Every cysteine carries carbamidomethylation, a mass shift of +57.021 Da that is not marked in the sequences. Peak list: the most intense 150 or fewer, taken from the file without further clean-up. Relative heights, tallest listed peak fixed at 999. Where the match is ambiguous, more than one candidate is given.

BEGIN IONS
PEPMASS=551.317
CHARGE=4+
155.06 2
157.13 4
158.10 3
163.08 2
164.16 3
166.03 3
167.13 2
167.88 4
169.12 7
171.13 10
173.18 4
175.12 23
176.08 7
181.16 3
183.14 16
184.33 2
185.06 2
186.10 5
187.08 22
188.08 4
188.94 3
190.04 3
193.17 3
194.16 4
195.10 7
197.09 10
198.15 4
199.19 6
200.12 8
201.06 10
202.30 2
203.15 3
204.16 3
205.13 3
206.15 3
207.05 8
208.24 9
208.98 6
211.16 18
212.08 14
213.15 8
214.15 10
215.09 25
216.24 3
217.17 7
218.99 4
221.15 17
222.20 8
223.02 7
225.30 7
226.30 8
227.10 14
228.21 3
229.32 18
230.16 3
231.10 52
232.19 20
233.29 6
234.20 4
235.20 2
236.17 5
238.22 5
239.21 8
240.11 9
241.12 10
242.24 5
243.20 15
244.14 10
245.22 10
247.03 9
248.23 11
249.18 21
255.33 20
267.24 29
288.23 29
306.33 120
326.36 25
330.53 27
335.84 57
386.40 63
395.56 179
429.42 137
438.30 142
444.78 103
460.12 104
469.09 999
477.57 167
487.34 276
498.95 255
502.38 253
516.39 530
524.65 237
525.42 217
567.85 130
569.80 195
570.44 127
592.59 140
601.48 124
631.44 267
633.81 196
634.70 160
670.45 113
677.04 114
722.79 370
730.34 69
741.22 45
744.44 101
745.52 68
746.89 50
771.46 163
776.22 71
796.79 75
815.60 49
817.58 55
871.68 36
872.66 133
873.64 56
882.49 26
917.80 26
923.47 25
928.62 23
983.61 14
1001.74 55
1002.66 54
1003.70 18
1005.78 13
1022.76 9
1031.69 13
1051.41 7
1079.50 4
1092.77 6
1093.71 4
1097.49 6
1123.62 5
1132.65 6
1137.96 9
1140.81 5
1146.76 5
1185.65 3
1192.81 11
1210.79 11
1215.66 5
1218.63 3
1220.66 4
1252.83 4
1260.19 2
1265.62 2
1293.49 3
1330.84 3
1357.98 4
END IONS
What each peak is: y1 +R = 175.12 | y2 +L = 288.23 | y4 +TL = 502.38 | y5 +E = 631.44 | y6 +L = 744.44 | y7 +A = 815.60 | y8 +G = 872.66 | y9 +E = 1001.74 | y10^2 +H = 569.80 | y11^2 +K = 633.81 | y13^3 +LD = 498.95 | y14^2 +P = 796.79 | b6^2 = 306.33 | b9^2 +PLD = 469.09 | b14^3 = 487.34 | b16^3 +LE = 567.85 | b5-NH3 = 438.30 | b11-H2O^2 = 592.59 | b11^2 or b17^3 = 601.48 | b19^3 or y19-H2O^3 = 677.04 | y8 M+1 = 873.64
Leading candidate: RAAVGRPLDKHEGALETLLR
How sure: very high
Other candidates: none in contention
Modified residues: none | Molecular formula: C95H164N32O28 | Cleavages seen: 12 of 19 | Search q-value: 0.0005 | Protein match: Programmed cell death 6-interacting protein (PDCD6IP, Q8WUM4) | Location: 51-70 | Taxon: Homo sapiens | Stretches of unproven order: R1-R6, L8-D9, T17-L18

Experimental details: Source species: Homo sapiens. Conditions of this sample: strain: MDA-MB-231; material: cells; extract: avidin pulldown of biotinylated proteins. Protein digestion was performed with trypsin. Instrument used: LTQ Orbitrap Velos. Low-resolution MS/MS; allow 0.5 m/z on fragment masses.